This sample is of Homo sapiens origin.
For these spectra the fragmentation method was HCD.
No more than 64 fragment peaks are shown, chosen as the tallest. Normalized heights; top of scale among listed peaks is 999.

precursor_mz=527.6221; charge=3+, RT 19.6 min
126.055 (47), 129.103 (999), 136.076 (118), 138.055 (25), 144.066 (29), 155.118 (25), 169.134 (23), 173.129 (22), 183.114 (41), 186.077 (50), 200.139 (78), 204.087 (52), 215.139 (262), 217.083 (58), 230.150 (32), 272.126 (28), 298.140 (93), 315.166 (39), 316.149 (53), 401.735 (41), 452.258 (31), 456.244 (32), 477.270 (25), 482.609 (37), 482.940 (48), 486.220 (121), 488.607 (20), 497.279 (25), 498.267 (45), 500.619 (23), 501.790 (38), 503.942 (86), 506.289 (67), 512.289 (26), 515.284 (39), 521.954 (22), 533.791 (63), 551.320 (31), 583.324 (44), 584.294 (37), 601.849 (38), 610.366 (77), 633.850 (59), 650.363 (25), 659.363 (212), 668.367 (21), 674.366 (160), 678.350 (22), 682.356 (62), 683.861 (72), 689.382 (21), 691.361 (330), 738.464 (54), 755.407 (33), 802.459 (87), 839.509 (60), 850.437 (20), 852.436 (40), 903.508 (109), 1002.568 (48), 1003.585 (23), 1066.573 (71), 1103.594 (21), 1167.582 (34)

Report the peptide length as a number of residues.
Length: 14 residues.

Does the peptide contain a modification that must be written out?
Yes, the peptide is modified: oxidation on M12.

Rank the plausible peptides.
AKDTVYTKGRVM(ox)PV
Posterior probability: 0.99

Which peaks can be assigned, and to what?
  691.361 y12^2
  215.139 y2
  659.363 y12-CH4SO^2
  674.366 y6
  136.076 imm Y
  903.508 y8
  298.140 b3-NH3
  802.459 y7
  503.942 y13^3
  200.139 b2
  610.366 y6-CH4SO
  683.861 b12^2
  1066.573 y9
  506.289 prec-CH4SO^3
  533.791 y9^2
  682.356 y12-H2O^2
  839.509 y8-CH4SO
  633.850 y11^2
  217.083 internal-DT
  738.464 y7-CH4SO
  316.149 internal-DTV
  1002.568 y9-CH4SO
  583.324 y10^2
  401.735 y7^2
  183.114 b2-NH3
  515.284 b5
  315.166 b3
  501.790 y9-CH4SO^2
  601.849 y11-CH4SO^2
  755.407 y13^2
  230.150 internal-TK
  452.258 y8^2
  678.350 b6
  1103.594 b10-NH3